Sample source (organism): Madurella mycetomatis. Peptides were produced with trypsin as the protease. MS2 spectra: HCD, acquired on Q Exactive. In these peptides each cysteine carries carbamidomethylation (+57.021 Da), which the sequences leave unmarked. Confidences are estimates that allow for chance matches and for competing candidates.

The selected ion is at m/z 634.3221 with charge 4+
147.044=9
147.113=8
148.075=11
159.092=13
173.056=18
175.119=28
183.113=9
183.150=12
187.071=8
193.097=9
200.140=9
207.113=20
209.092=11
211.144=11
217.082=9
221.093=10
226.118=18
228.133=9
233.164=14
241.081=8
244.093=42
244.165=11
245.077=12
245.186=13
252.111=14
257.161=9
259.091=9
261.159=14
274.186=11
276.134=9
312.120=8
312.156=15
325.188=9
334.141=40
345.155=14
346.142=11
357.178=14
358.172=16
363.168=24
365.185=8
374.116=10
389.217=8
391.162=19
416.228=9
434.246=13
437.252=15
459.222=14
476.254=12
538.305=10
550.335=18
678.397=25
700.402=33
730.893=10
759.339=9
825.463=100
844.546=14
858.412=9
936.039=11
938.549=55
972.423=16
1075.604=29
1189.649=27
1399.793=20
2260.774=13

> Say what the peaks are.
175.119 = y1 +R, 274.186 = y2 +V, 437.252 = y3 +Y, 550.335 = y4 +L, 678.397 = y5 +Q, 825.463 = y6 +F, 938.549 = y7 +L, 1075.604 = y8 +H, 538.305 = y8^2+, 1189.649 = y9 +N, 1399.793 = y11 +PI, 700.402 = y11^2+, 221.093 = b2 +YG, 257.161 = y2-NH3, 193.097 = a2, 325.188 = internal-PIN, 358.172 = internal-NKD, 389.217 = internal-LFQ

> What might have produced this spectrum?
YGDEEALNKDPINHLFQLYVR, 99%

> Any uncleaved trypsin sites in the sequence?
The sequence shows 1: after K9.

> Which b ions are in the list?
b2.

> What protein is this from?
arginine--tRNA ligase (MMYC01_201826, A0A175WFY8), residues 222 to 242.

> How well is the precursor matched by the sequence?
The calculated value is m/z 634.3223, and the resulting error is -0.3 ppm.